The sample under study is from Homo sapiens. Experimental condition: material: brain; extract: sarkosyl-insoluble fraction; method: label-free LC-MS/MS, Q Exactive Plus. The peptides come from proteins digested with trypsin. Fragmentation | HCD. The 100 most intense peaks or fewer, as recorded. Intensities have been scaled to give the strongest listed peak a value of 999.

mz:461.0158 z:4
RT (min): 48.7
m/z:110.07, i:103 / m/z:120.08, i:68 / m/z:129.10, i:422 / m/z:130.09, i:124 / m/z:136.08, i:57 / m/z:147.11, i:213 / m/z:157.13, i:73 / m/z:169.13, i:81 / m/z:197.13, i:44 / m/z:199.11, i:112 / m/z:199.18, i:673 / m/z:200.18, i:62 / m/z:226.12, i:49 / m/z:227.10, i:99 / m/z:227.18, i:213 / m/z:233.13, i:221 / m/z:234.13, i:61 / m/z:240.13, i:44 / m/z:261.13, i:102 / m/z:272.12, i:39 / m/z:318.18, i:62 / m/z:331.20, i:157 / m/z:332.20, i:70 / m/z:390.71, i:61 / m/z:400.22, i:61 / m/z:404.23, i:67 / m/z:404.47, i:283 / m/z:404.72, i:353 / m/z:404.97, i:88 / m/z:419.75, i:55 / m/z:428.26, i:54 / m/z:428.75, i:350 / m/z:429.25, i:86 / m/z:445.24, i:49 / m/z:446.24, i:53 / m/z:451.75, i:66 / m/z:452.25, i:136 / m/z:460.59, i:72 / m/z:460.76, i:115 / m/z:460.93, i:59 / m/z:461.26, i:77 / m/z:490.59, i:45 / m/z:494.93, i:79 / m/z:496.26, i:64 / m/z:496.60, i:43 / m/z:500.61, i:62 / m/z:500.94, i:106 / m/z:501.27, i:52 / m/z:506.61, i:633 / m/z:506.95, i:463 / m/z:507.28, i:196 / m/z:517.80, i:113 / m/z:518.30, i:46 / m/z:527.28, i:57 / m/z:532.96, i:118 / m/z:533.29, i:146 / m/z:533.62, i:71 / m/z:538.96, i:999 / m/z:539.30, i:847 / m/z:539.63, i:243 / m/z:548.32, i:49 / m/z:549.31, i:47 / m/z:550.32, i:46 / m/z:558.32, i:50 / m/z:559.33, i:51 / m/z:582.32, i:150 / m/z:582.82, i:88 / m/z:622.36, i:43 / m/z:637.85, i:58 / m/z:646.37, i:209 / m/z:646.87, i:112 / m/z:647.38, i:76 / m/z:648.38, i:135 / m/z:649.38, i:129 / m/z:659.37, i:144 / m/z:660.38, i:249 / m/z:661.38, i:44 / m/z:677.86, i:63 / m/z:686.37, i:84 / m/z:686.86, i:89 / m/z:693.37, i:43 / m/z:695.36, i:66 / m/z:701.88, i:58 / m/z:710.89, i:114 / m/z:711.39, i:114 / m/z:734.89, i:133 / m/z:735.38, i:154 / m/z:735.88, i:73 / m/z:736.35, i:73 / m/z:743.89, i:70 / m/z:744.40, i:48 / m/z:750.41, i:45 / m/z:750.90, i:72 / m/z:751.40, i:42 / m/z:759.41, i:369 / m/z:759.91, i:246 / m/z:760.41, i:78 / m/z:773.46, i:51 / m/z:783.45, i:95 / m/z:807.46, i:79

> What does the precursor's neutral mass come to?
That works out to 1840.034 Da: (m/z − 1.00728) × 4.

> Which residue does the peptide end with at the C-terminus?
Lysine (K).

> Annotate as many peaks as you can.
immonium H = 110.07, y1-H2O = 129.10, y1-NH3 = 130.09, y1 = 147.11, internal PE-CO = 199.11, a2 = 199.18, a2 isotope = 200.18, internal PE = 227.10, b2 = 227.18, y3 = 318.18, b6-NH3²⁺ = 331.20, y4-NH3 = 400.22, b7²⁺ = 404.23, y15⁴⁺ = 404.47, y15⁴⁺ isotope = 404.72, y15⁴⁺ 2nd isotope = 404.97, b9-H2O²⁺ = 452.25, y14³⁺ = 506.61, y14³⁺ isotope = 506.95, y14³⁺ 2nd isotope = 507.28, b10²⁺ = 517.80, b10²⁺ isotope = 518.30, y15³⁺ = 538.96, y15³⁺ isotope = 539.30, y15³⁺ 2nd isotope = 539.63, y11²⁺ = 582.32, y11²⁺ isotope = 582.82, y12-NH3²⁺ = 637.85, y12²⁺ = 646.37, y12²⁺ isotope = 646.87, y13-H2O²⁺ = 701.88, y13²⁺ = 710.89, y13²⁺ isotope = 711.39, y14-H2O²⁺ = 750.41, y14-NH3²⁺ = 750.90, y14-NH3²⁺ isotope = 751.40, y14²⁺ = 759.41, y14²⁺ isotope = 759.91, y14²⁺ 2nd isotope = 760.41, b7 = 807.46

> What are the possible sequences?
{"ILPPEKEGGLPRHVGNK": 0.99}